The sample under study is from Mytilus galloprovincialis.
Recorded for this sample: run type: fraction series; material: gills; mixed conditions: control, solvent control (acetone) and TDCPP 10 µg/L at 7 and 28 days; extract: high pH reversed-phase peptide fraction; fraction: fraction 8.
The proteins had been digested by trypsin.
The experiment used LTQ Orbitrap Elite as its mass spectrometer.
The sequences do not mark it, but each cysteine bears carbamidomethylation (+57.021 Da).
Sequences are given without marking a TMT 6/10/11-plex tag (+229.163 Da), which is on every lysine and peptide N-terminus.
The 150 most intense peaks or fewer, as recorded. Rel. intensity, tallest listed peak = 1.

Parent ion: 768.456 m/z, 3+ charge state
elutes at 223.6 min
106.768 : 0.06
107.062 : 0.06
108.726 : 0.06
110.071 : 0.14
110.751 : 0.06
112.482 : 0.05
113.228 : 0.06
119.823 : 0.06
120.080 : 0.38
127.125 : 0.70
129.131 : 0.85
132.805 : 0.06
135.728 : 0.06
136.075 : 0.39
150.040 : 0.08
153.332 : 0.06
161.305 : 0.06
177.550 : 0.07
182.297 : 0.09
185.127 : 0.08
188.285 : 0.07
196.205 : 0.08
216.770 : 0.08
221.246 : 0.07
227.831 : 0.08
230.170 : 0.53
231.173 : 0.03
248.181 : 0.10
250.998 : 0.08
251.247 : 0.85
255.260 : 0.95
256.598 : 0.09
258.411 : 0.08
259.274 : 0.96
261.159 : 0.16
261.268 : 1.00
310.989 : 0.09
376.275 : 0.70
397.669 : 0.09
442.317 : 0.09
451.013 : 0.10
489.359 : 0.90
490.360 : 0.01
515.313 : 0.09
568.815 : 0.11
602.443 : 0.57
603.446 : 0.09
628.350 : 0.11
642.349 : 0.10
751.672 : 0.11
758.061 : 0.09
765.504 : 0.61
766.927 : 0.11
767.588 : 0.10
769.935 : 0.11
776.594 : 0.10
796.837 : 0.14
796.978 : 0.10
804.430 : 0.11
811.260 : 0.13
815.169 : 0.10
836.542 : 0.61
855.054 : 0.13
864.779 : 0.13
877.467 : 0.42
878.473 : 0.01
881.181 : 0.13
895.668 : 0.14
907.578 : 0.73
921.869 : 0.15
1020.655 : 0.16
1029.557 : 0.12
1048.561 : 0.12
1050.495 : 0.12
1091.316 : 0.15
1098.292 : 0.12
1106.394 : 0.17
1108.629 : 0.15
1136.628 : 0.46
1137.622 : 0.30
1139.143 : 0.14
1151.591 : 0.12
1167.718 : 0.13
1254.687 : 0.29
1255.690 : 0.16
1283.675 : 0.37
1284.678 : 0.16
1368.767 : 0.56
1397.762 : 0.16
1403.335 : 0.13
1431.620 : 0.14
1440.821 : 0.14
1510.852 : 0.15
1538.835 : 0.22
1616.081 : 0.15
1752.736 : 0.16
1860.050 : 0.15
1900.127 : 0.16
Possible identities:
#1 ERPPNAIEFLAAYLLK, probability 99%
Calculated monoisotopic mass: 2302.3455 Da | Intensity explained: 47% | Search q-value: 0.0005 | Protein's organism: Mytilus galloprovincialis | Observed mass: 2302.346 Da
Marked peaks: y1 (376.275); y2 (489.359); y3 (602.443); y4 (765.504); y5 (836.542); y6 (907.578); y7 (1020.655); y8 (1167.718); b2 (515.313); b8 (1136.628); b8²⁺ (568.815); b9 (1283.675); b9²⁺ (642.349); b12 (1538.835); b6-NH3 (877.467); a8 (1108.629); a9 (1255.690); a12 (1510.852); imm(F) (120.080); imm(Y) (136.075); cleaved tag (230.170); reporter ion (127.125); reporter ion (129.131); cleaved tag+i (231.173); y2+i (490.360); y3+i (603.446); b6-NH3+i (878.473); b8+i (1137.622); b9+i (1284.678)